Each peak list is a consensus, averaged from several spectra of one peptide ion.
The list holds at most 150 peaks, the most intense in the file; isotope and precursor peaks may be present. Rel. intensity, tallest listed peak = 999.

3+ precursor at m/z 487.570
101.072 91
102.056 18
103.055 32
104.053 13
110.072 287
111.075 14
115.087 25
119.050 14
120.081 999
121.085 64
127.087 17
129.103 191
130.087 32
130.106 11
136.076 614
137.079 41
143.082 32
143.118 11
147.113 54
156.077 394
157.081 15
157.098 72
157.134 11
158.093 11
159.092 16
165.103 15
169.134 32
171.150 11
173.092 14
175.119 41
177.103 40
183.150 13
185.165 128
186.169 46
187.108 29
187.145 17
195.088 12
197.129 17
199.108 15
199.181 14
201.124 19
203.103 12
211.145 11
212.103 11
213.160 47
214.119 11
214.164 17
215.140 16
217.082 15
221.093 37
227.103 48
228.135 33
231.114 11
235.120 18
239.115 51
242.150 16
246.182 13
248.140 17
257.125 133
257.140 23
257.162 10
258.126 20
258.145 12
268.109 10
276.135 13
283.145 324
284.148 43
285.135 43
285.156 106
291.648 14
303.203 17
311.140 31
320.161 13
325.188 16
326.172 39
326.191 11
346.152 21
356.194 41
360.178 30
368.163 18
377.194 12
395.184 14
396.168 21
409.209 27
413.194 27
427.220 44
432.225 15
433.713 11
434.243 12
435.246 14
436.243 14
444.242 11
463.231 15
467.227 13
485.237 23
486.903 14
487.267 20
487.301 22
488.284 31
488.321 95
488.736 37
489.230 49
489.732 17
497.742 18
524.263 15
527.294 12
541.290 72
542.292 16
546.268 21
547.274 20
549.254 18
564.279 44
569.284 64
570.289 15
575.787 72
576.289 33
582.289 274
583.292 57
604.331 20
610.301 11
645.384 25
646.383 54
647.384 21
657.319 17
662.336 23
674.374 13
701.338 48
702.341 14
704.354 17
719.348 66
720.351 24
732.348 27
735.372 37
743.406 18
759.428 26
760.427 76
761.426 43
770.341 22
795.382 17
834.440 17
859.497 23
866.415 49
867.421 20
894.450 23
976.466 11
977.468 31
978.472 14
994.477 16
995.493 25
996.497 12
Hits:
* FYGVQFHPEVTH (0.99)
Formula: C70H93N17O18
Intensity explained: 69%
Bonds covered: 11 of 11
Residues whose order the peaks leave open: none
Annotated peaks: 101.072 = Q immonium, 102.056 = E immonium, 110.072 = H immonium, 111.075 = H immonium 13C, 120.081 = F immonium, 121.085 = F immonium 13C, 129.103 = GV-CO internal, 130.106 = GV-CO internal 13C, 136.076 = Y immonium, 137.079 = Y immonium 13C, 156.077 = y(1), 157.081 = y(1) 13C, 157.098 = GV internal, 199.108 = PE-CO internal, 201.124 = VT internal, 221.093 = YG internal, 227.103 = PE internal, 228.135 = VQ internal, 235.120 = HP internal, 239.115 = y(2)-H2O, 248.140 = QF-CO internal, 257.125 = y(2), 257.140 = FH-CO internal, 258.126 = y(2) 13C, 276.135 = QF internal, 283.145 = a(2), 284.148 = a(2) 13C, 285.135 = FH internal, 285.156 = GVQ internal, 291.648 = y(5)²⁺, 311.140 = b(2), 320.161 = YGV internal, 326.172 = PEV internal, 356.194 = y(3), 360.178 = y(6)²⁺, 368.163 = b(3), 413.194 = QFH internal, 427.220 = PEVT internal, 432.225 = GVQF internal, 433.713 = y(7)²⁺, 463.231 = HPEV internal, 467.227 = b(4), 485.237 = y(4), 489.230 = y(8)-NH3²⁺, 489.732 = y(8)-NH3²⁺ 13C, 497.742 = y(8)²⁺, 564.279 = y(5)-H2O, 575.787 = y(10)²⁺, 576.289 = y(10)²⁺ 13C, 582.289 = y(5), 583.292 = y(5) 13C, 657.319 = y(11)²⁺, 701.338 = y(6)-H2O, 702.341 = y(6)-H2O 13C, 719.348 = y(6), 720.351 = y(6) 13C, 866.415 = y(7), 867.421 = y(7) 13C, 976.466 = b(8), 994.477 = y(8)

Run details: The sample is from Escherichia coli. Fragmentation was done with HCD.